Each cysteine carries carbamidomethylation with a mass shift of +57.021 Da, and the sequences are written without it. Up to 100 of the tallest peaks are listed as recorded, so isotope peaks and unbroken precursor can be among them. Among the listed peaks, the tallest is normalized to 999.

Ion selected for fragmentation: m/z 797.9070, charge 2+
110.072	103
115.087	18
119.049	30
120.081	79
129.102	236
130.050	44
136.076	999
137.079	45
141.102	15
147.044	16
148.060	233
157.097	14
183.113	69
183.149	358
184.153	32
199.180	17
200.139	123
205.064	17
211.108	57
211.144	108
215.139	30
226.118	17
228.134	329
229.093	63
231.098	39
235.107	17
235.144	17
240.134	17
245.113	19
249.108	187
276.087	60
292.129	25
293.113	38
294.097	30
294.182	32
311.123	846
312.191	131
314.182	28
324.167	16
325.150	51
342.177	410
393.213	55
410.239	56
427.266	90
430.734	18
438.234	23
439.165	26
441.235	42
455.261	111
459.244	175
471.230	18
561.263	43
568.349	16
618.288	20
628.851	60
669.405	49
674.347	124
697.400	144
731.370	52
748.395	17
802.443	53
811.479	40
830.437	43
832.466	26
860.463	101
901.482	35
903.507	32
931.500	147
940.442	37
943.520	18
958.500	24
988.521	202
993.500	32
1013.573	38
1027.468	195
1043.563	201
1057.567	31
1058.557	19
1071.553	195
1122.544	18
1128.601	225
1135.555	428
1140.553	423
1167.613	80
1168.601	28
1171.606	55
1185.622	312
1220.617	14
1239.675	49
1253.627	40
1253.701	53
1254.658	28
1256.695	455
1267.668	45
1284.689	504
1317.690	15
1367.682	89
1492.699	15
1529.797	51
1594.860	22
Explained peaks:
129.102 internal GV-CO
130.050 y1-H2O
136.076 immonium Y
137.079 immonium Y M+1
148.060 y1
157.097 internal GV
200.139 a2
211.108 b2-NH3
228.134 b2
229.093 internal NN
293.113 y2-H2O
311.123 y2
314.182 a3
324.167 b3-H2O
325.150 b3-NH3
342.177 b3
427.266 a4
438.234 b4-NH3
455.261 b4
568.349 b5
811.479 b7
940.442 y8
1013.573 b9
1027.468 y9
1122.544 y10-H2O
1128.601 b10
1140.553 y10
1167.613 b11-H2O
1168.601 b11-NH3
1185.622 b11
1253.627 y11
1256.695 a12
1267.668 b12-NH3
1284.689 b12
1367.682 y12
Sequences that fit:
1. LNNIISRTTDGVYE (secure, 99%)
Chemical formula: C68H111N19O25
Precursor mass error: -0.3 ppm
Explained intensity: 60%
Bond coverage: 11 of 13
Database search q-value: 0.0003
Protein: ATP-citrate synthase (ACLY, P53396)
Residues: 670-683
Protein's organism: Homo sapiens

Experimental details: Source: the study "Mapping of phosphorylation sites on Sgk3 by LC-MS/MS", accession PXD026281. Sample species: Homo sapiens. The sample: strain: HEK 293T cells (expression host); material: purified recombinant Sgk3 protein; extract: GluC digest. Protease for the digest: Glu-C. Mass spectrometer used: Q Exactive. Fragment peaks have been charge-reduced to 1+ wherever their charge could be determined.